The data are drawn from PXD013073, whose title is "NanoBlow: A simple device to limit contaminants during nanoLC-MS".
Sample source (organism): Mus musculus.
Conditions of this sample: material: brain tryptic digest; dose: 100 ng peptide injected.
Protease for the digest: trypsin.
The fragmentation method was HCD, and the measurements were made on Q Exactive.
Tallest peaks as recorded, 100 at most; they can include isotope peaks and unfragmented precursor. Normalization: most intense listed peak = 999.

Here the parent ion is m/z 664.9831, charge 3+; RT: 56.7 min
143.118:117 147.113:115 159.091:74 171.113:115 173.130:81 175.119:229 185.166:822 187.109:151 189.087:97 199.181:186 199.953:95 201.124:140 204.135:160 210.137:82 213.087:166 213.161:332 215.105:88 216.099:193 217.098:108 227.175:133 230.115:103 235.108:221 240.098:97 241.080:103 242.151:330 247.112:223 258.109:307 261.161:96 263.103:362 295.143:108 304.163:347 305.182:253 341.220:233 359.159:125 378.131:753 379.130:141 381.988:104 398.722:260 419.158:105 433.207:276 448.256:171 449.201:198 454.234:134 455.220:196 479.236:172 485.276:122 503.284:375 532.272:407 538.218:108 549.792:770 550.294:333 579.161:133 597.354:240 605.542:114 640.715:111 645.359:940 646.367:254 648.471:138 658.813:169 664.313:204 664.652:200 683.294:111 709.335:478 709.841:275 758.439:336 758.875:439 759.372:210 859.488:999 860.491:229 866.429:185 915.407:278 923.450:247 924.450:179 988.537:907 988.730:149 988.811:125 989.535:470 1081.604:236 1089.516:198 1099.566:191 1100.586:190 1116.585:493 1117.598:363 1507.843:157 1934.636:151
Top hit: FDDVVTNLGNHYDPTTGK
Estimated probability: 99%
Modified residues: none
Calculated monoisotopic mass: 1991.9225 Da
Error: +2.5 ppm
Matched intensity: 21%
Backbone bonds with an ion: 9 of 17
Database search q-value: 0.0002
Peak assignments: 378.131 is b3, 709.335 is y13++, 758.875 is y14++, 503.284 is y5, 263.103 is b2, 915.407 is b17-NH3++, 709.841 is y13++ M+1, 305.182 is y3, 235.108 is a2, 759.372 is y14++ M+1, 658.813 is y12++, 204.135 is y2, 187.109 is y2-NH3, 485.276 is y5-H2O, 147.113 is y1
Probable co-eluting peptide: VLQETILVEER [z=2] - 175.119 is y1, 213.161 is b2, 304.163 is y2, 341.220 is b3, 433.207 is y3, 532.272 is y4, 645.359 is y5, 758.439 is y6, 859.488 is y7, 988.537 is y8